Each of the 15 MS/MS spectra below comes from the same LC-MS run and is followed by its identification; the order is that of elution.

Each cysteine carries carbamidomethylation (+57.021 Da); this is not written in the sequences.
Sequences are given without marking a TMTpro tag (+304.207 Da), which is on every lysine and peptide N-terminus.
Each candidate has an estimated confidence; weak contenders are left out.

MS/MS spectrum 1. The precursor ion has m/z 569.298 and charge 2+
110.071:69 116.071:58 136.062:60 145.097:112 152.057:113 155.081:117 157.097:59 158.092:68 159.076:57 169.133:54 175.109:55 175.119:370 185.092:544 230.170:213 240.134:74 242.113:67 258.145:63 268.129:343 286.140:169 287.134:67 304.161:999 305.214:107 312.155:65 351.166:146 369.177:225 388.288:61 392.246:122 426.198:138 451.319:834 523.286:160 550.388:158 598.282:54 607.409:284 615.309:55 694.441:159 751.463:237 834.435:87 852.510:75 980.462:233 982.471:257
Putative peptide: SMPVDER (0.95)
Ion assignments:
304.16: y2+
175.12: y1+
523.29: b2+
392.25: b1+
305.21: intact tag
834.44: b5+
158.09: y1-NH3+
287.13: y2-NH3+
312.16: int(PVD)
615.31: y5+
598.28: y5-NH3+

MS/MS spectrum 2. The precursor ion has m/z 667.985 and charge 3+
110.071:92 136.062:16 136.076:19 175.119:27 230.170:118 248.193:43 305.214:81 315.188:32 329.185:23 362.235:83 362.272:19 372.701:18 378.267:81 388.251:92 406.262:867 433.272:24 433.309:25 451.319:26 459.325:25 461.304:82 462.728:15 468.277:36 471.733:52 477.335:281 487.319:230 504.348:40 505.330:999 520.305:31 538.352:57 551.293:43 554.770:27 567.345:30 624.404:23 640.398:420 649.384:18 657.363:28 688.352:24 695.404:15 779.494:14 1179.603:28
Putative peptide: YVQEDSCQHGVYGR (0.90)
Ion assignments:
110.07: H immonium
305.21: intact tag
551.29: y5+
468.28: b1+
567.35: b2+
175.12: y1+
688.35: y6+
136.08: Y immonium
695.40: b3+

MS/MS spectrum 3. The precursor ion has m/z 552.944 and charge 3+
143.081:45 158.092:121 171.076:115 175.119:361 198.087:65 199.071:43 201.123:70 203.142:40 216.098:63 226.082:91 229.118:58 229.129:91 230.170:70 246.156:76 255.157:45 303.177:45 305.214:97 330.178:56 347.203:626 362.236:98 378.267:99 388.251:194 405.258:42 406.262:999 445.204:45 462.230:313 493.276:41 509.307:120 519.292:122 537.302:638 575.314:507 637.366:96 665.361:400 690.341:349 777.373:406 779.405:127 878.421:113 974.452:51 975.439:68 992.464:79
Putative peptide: TMQNTSDLDTAR (0.99)
Ion assignments:
406.26: b1+
537.30: b2+
347.20: y3+
575.31: y5+
777.37: y7+
665.36: b3+
175.12: y1+
690.34: y6+
462.23: y4+
779.41: b4+
519.29: b2-H2O+
158.09: y1-NH3+
509.31: a2+
878.42: y8+
378.27: a1+
305.21: intact tag
637.37: a3+
229.13: y2-NH3+
992.46: y9+
246.16: y2+
201.12: int(DL-CO)
975.44: y9-NH3+
198.09: int(NT-H2O)
216.10: int(NT)
229.12: int(DL)
330.18: y3-NH3+
974.45: y9-H2O+
445.20: y4-NH3+

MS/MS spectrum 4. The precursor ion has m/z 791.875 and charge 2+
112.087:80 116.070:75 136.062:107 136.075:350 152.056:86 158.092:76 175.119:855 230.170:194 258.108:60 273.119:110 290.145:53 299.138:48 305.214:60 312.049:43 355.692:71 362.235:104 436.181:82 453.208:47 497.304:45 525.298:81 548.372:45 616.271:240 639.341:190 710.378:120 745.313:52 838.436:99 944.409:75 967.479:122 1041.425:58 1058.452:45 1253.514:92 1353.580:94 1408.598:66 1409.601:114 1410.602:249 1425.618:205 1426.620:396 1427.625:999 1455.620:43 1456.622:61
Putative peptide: GYNAQEYYDR (0.99)
Ion assignments:
175.12: y1+
136.08: Y immonium
616.27: y4+
639.34: b3+
967.48: b6+
710.38: b4+
273.12: y2-NH3+
362.24: b1+
838.44: b5+
436.18: y3-NH3+
525.30: b2+
112.09: R-NH3 immonium
158.09: y1-NH3+
944.41: y7+
305.21: intact tag
258.11: int(QE)
1041.43: y8-NH3+
290.15: y2+
745.31: y5+
453.21: y3+
1058.45: y8+
497.30: a2+

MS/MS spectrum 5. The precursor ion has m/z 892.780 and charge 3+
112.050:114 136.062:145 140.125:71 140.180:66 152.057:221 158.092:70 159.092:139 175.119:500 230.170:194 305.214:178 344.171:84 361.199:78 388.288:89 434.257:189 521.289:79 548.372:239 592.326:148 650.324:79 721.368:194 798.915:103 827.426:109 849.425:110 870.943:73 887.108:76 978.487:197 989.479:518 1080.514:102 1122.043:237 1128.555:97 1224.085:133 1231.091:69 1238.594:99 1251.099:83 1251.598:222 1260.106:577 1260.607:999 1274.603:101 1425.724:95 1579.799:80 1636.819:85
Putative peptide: ESAEQSSGPGPSLRPQNSTTWR (0.99)
Ion assignments:
989.48: y8+
175.12: y1+
1122.04: y21++
978.49: y18++
721.37: b4+
434.26: b1+
305.21: intact tag
592.33: b3+
159.09: W immonium
849.43: b5+
827.43: y15++
798.92: y14++
1080.51: b8+
1128.56: y9-NH3+
1425.72: y12-NH3+
1636.82: y15-NH3+
344.17: y2-NH3+
1579.80: y14-NH3+
521.29: b2+
650.32: y5+
361.20: y2+
887.11: parent-NH3+++
870.94: y16++
158.09: y1-NH3+

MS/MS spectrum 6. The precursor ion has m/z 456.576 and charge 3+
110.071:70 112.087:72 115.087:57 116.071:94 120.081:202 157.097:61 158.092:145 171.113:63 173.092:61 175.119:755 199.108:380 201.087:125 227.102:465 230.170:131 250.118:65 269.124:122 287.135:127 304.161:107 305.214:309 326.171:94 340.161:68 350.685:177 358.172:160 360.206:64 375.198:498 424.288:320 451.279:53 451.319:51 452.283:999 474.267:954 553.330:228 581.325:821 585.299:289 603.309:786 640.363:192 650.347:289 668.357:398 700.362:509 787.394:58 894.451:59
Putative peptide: FESPEVAER (0.99)
Ion assignments:
452.28: b1+
474.27: y4+
581.33: b2+
603.31: y5+
175.12: y1+
700.36: y6+
375.20: y3+
227.10: int(PE)
668.36: b3+
199.11: int(PE-CO)
424.29: a1+
305.21: intact tag
650.35: b3-H2O+
585.30: y5-H2O+
553.33: a2+
120.08: F immonium
640.36: a3+
350.69: y6++
358.17: y3-NH3+
158.09: y1-NH3+
287.14: y2-NH3+
201.09: int(AE)
304.16: y2+
326.17: int(PEV)
112.09: R-NH3 immonium
171.11: int(VA)
173.09: int(AE-CO)
894.45: b5+
787.39: y7+

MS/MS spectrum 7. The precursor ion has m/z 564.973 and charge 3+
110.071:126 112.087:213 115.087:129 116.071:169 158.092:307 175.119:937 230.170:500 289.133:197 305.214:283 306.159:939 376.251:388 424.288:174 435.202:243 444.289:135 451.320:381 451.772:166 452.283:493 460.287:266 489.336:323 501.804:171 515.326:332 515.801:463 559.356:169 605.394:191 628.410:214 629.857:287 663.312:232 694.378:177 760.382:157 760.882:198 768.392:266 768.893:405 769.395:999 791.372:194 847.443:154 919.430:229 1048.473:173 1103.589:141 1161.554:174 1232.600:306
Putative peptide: RALEQQVEEMR (0.99)
Ion assignments:
306.16: y2+
175.12: y1+
515.80: b6++
515.33: b2-NH3+
158.09: y1-NH3+
1232.60: y10+
629.86: b8++
305.21: intact tag
435.20: y3+
663.31: y5+
919.43: y7+
628.41: b3-NH3+
112.09: R-NH3 immonium
289.13: y2-NH3+
791.37: y6+
694.38: b9++
1161.55: y9+
1048.47: y8+
451.77: b5++

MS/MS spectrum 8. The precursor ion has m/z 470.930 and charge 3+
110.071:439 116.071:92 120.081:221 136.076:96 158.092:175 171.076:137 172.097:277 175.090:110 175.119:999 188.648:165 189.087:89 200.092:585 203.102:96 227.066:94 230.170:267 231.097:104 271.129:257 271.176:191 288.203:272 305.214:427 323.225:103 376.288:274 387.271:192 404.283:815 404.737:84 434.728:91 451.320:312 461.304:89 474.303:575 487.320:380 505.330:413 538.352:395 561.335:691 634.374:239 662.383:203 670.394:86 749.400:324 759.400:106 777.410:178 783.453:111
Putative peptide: VTEDTSSVLR (0.99)
Ion assignments:
175.12: y1+
404.28: b1+
561.34: y5+
474.30: y4+
305.21: intact tag
505.33: b2+
487.32: b2-H2O+
749.40: b4+
376.29: a1+
288.20: y2+
634.37: b3+
662.38: y6+
387.27: y3+
271.18: y2-NH3+
777.41: y7+
158.09: y1-NH3+
171.08: int(TS-H2O)
759.40: y7-H2O+
231.10: int(TE)
203.10: int(TE-CO)
189.09: int(TS)

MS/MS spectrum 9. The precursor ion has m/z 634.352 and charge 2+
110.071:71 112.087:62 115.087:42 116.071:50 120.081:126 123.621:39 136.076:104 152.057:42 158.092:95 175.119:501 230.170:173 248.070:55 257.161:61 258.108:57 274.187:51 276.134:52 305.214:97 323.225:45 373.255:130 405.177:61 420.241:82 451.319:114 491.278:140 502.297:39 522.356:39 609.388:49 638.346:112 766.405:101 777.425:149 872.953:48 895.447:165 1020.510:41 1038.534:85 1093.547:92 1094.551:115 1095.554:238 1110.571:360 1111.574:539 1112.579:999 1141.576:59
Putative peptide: GEFQEVVR (0.99)
Ion assignments:
175.12: y1+
895.45: b5+
777.43: y6+
491.28: b2+
373.26: y3+
120.08: F immonium
638.35: b3+
766.41: b4+
305.21: intact tag
158.09: y1-NH3+
112.09: R-NH3 immonium
405.18: int(EFQ)
257.16: y2-NH3+
274.19: y2+
502.30: y4+

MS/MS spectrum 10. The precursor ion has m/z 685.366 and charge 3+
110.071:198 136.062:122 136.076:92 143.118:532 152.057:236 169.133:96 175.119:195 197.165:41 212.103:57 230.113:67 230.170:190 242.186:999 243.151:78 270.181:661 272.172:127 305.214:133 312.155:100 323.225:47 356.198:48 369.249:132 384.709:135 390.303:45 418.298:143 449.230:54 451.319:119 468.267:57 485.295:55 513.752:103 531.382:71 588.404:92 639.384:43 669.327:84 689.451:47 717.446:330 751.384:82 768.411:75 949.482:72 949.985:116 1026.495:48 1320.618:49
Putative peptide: LLGEPVDEEGPEGRPR (0.99)
Ion assignments:
717.45: b4+
175.12: y1+
418.30: b1+
384.71: y7++
305.21: intact tag
272.17: y2+
513.75: y9++
312.16: int(PVD)
588.40: b3+
669.33: y12++
751.38: y7-NH3+
243.15: y4++
768.41: y7+
531.38: b2+
468.27: y4-NH3+
485.30: y4+
449.23: y8++
1320.62: y12-NH3+
1026.50: y9+
356.20: y6++
689.45: a4+
390.30: a1+

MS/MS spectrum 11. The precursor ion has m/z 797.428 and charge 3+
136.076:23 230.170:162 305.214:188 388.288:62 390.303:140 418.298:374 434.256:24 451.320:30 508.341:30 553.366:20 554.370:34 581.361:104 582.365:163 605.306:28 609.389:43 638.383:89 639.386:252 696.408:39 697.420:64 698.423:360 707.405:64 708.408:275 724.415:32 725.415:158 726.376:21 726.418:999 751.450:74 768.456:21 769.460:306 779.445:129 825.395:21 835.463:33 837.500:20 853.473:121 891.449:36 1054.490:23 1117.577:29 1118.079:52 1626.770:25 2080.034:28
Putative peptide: EEFDRLDSSAVLDTGK (0.90)
Ion assignments:
305.21: intact tag
609.39: y3+
891.45: b13++
724.42: y4+
508.34: y2+
451.32: y1+
605.31: b7++
434.26: b1+
825.40: b4+
837.50: y5+

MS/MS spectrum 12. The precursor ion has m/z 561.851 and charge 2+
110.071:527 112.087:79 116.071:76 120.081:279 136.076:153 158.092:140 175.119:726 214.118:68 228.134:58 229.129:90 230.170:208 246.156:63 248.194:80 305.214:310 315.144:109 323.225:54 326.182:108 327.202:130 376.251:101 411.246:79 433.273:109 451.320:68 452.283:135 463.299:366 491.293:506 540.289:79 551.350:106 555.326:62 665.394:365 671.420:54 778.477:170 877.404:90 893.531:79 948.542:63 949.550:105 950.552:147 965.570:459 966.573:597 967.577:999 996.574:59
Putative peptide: FVNLVAR (0.99)
Ion assignments:
175.12: y1+
665.39: b3+
305.21: intact tag
120.08: F immonium
778.48: b4+
158.09: y1-NH3+
452.28: b1+
327.20: int(VNL)
551.35: b2+
229.13: y2-NH3+
112.09: R-NH3 immonium
246.16: y2+
555.33: y5-NH3+
671.42: y6+

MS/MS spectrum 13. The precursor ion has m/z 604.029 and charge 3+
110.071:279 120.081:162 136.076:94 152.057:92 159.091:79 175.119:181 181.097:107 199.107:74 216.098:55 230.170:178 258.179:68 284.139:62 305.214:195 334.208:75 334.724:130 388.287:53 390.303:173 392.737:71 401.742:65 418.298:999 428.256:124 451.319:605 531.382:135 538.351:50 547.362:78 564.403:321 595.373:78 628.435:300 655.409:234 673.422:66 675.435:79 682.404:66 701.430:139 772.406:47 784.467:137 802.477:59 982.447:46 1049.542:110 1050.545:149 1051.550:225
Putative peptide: IPWTAASSQLK (0.99)
Ion assignments:
418.30: b1+
451.32: y1+
564.40: y2+
305.21: intact tag
390.30: a1+
701.43: b3+
784.47: b4-H2O+
675.44: y3-NH3+
159.09: W immonium
284.14: int(PW)
802.48: b4+
216.10: int(SQ)

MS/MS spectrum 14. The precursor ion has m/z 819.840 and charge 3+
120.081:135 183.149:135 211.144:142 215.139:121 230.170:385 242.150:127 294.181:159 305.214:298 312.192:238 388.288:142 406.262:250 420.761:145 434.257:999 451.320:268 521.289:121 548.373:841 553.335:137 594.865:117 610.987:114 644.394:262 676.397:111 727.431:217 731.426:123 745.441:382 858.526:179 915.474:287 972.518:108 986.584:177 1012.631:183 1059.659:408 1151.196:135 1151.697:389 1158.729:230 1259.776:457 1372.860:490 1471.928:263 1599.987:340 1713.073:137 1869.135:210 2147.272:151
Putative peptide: EPLTIQVLTVGNALRPK (0.99)
Ion assignments:
434.26: b1+
548.37: y2+
1372.86: y10+
1259.78: y9+
1059.66: y7+
745.44: b4+
1599.99: y12+
305.21: intact tag
451.32: y1+
1471.93: y11+
644.39: b3+
406.26: a1+
312.19: int(PLT)
1158.73: y8+
727.43: b4-H2O+
1012.63: y16++
858.53: b5+
986.58: b6+
294.18: int(PLT-H2O)
211.14: int(PL)
1713.07: y13+
553.34: int(PLTIQ)
183.15: int(PL-CO)
242.15: int(IQ)
215.14: int(LT)

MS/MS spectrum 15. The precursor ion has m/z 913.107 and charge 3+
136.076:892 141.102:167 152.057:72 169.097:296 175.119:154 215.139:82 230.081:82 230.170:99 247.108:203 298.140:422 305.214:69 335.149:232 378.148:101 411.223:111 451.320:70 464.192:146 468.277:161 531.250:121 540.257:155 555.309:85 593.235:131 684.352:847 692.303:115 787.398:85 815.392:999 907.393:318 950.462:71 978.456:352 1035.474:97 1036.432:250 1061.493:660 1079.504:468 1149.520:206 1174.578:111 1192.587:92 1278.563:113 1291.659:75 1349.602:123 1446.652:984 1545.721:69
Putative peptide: YSEMYTIVPAEIESQVEECR (0.99)
Ion assignments:
815.39: b4+
1446.65: y12+
136.08: Y immonium
684.35: b3+
1061.49: b6-H2O+
1079.50: b6+
298.14: int(PAE)
978.46: b5+
907.39: y7+
169.10: int(PA)
1036.43: y8+
335.15: y2+
1149.52: y9+
141.10: int(PA-CO)
468.28: b1+
175.12: y1+
464.19: y3+
593.24: y4+
1349.60: y11+
692.30: y5+
1278.56: y10+
411.22: int(PAEI)
1174.58: b7-H2O+
1192.59: b7+
787.40: a4+
555.31: b2+
215.14: int(TI)
1291.66: b8+
950.46: a5+
305.21: intact tag
1545.72: y13+

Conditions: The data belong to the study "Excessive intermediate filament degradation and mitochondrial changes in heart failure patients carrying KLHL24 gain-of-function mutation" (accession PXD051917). The sample material stems from Homo sapiens. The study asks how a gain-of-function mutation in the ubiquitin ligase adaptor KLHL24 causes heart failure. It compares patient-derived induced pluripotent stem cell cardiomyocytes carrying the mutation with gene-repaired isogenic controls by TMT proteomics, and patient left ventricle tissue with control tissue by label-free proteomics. Peptides were produced with trypsin as the protease. Fragmentation: HCD; instrument: Orbitrap Exploris 480.